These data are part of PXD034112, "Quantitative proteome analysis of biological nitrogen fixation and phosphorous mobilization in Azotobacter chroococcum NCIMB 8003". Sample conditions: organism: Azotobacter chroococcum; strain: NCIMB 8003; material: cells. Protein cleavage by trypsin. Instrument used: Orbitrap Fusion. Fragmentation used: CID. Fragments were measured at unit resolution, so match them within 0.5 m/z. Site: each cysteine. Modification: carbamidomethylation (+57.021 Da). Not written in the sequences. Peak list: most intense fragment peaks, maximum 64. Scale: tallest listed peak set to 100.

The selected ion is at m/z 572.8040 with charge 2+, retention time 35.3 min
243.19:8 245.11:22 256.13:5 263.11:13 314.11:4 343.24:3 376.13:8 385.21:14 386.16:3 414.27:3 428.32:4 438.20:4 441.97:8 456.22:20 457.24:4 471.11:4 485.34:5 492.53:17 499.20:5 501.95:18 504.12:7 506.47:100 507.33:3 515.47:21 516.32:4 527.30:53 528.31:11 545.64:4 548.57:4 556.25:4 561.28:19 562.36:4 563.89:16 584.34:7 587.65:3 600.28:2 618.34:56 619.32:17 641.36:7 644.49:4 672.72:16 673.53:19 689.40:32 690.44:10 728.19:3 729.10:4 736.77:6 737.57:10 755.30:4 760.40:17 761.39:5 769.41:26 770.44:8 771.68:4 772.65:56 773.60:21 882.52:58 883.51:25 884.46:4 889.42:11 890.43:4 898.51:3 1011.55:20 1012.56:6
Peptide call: AAIEAAGGKIED
Reliability: 99%
Chemical formula: C48H81N13O19; Calculated monoisotopic mass: 1143.5772 Da; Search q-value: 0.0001
Ions assigned:
y2-18	245.11
b3	256.13
y2	263.11
y3	376.13
b4	385.21
b4 13C	386.16
a5	428.32
b5-18	438.20
b5	456.22
b5 13C	457.24
y10^2	501.95
y4	504.12
b11^2	506.47
b6	527.30
b6 13C	528.31
y5	561.28
y5 13C	562.36
parent-18^2	563.89
b7	584.34
y6-18	600.28
y6	618.34
y6 13C	619.32
b8	641.36
y7	689.40
y7 13C	690.44
y8	760.40
y8 13C	761.39
b9	769.41
b9 13C	770.44
b10	882.52
b10 13C	883.51
y9	889.42
y9 13C	890.43
b11	1011.55
b11 13C	1012.56